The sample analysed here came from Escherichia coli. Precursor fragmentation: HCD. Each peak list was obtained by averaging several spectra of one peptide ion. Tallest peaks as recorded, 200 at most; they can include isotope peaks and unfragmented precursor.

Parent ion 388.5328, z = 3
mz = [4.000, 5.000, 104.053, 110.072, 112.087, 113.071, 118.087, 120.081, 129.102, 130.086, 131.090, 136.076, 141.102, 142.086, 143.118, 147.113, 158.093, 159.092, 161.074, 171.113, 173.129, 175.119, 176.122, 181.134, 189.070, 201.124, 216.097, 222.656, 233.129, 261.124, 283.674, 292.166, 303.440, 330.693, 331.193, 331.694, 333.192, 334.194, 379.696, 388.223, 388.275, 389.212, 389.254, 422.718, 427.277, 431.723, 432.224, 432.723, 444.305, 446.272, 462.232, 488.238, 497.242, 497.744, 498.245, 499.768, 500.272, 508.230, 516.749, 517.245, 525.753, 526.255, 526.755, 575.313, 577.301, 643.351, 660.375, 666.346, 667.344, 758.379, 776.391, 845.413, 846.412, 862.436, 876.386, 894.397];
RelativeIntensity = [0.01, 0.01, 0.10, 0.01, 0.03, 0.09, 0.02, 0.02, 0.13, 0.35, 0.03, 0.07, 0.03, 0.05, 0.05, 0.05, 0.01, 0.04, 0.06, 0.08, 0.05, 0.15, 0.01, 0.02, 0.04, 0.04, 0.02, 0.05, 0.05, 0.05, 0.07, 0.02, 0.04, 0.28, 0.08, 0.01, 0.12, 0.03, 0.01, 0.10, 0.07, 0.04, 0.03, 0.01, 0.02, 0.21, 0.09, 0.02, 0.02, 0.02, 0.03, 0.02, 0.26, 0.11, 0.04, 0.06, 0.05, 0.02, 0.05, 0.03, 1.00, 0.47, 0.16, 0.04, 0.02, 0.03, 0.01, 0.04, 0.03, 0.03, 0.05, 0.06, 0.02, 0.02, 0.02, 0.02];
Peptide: LGMSDSEIRR (0.99)
PTMs: none; Elemental formula: C46H82N16O17S; Theoretical neutral mass: 1162.5765 Da; Bond coverage: 6 of 9
Peak annotations:
175.119,y1+
444.305,y3+
222.656,y3++
660.375,y5+
330.693,y5++
862.436,y7+
431.723,y7++
497.242,y8++
525.753,y9++
171.113,b2+
158.093,y1-NH3+
427.277,y3-NH3+
643.351,y5-NH3+
758.379,y6-NH3+
379.696,y6-NH3++
845.413,y7-NH3+
422.718,y7-H2O++
488.238,y8-H2O++
516.749,y9-H2O++
517.245,y9-NH3++
143.118,a2+
161.074,internal-GM-CO
189.070,internal-GM
104.053,Imm-M
112.087,Imm-R-NH3
176.122,y1+ 13C
331.193,y5++ 13C
331.694,y5++ 13C2
432.224,y7++ 13C
432.723,y7++ 13C2
497.744,y8++ 13C
498.245,y8++ 13C2
526.255,y9++ 13C
526.755,y9++ 13C2
846.412,y7-NH3+ 13C